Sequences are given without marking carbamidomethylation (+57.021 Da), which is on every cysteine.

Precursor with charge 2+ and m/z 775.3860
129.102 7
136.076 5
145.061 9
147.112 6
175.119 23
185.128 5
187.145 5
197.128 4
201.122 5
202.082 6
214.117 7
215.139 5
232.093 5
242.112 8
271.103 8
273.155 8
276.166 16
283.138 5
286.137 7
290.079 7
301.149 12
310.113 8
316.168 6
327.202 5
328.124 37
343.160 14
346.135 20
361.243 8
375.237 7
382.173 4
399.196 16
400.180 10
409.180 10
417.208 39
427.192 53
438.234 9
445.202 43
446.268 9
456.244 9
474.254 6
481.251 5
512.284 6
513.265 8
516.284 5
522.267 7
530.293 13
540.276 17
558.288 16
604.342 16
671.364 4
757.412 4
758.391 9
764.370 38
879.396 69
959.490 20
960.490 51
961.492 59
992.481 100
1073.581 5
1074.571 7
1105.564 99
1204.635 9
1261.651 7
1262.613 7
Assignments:
m/z 175.119: y1
m/z 276.166: y2
m/z 375.237: y3
m/z 446.268: y4
m/z 604.342: y6
m/z 764.370: y7
m/z 879.396: y8
m/z 992.481: y9
m/z 1105.564: y10
m/z 1204.635: y11
m/z 1261.651: y12
m/z 145.061: b2
m/z 232.093: b3
m/z 346.135: b5
m/z 445.202: b6
m/z 558.288: b7
m/z 671.364: b8
m/z 530.293: y5-NH3
m/z 271.103: b4-H2O
m/z 328.124: b5-H2O
m/z 427.192: b6-H2O
m/z 540.276: b7-H2O
m/z 417.208: a6
m/z 201.122: internal VT
m/z 202.082: internal GSG
m/z 214.117: internal GGV
m/z 301.149: internal SGGV
m/z 327.202: internal GGVI
Best candidate: SGSGGVILDCGTAVTR (prob. 0.99)
Modifications: only the fixed ones; Monoisotopic mass: 1548.7566 Da; Matched intensity: 65%; Bond coverage: 13 of 15; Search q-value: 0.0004; Stretches of unproven order: S1-G2, G11-T12

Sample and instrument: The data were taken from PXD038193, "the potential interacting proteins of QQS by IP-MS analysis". Species: Arabidopsis thaliana. Conditions of this sample: material: anthers; time: flower stage 12-15; genotype: QQS overexpression (35S:QQS-GFP); extract: anti-GFP immunoprecipitation. The peptides come from proteins digested with trypsin. Recorded with HCD fragmentation (instrument: LTQ).